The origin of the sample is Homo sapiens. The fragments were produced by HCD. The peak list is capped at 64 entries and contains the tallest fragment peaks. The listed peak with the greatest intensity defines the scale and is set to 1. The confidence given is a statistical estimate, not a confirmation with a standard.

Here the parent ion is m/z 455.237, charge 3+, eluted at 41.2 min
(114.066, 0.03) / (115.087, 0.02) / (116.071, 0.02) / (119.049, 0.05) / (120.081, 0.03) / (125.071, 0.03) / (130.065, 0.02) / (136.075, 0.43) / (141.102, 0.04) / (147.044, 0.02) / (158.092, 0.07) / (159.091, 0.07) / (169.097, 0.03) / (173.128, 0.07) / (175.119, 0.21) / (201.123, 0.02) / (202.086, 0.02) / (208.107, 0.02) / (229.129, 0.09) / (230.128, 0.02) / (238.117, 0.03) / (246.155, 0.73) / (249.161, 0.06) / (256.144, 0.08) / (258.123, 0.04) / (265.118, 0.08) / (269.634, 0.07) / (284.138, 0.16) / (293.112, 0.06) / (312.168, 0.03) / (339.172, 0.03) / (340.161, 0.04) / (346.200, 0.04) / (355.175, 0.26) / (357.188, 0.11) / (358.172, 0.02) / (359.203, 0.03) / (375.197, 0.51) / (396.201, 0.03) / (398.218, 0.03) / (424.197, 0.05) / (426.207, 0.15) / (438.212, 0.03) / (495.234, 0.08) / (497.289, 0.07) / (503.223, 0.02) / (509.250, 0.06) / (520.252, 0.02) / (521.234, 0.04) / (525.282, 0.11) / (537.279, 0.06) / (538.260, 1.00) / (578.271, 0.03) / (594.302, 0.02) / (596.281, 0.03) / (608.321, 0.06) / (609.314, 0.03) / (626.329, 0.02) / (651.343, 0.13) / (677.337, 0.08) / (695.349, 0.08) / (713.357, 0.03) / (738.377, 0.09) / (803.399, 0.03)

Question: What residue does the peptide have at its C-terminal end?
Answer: That is arginine (R).

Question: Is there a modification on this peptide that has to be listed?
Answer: No, none to report.

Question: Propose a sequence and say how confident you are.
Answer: APWAVTSLYEAR
Certainty: confident

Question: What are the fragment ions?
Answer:
136.075 → immonium Y
141.102 → a2
158.092 → y1-17
159.091 → immonium W
169.097 → b2
173.128 → internal VT-28
175.119 → y1
201.123 → internal VT
229.129 → y2-17
230.128 → internal WA-28
246.155 → y2
256.144 → internal PW-28
258.123 → internal WA
265.118 → internal YE-28
269.634 → y4^2
284.138 → internal PW
293.112 → internal YE
355.175 → b3
357.188 → y3-18
358.172 → y3-17
375.197 → y3
398.218 → a4
426.207 → b4
497.289 → a5
520.252 → y4-18
521.234 → y4-17
525.282 → b5
538.260 → y4
608.321 → b6-18
626.329 → b6
651.343 → y5
695.349 → b7-18
713.357 → b7
738.377 → y6

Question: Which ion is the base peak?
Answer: The ion observed at m/z 538.260 is y4. It represents the last 4 residues (YEAR), charge 1+.

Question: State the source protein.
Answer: Cholinesterase (BCHE, P06276), residues 257 to 268.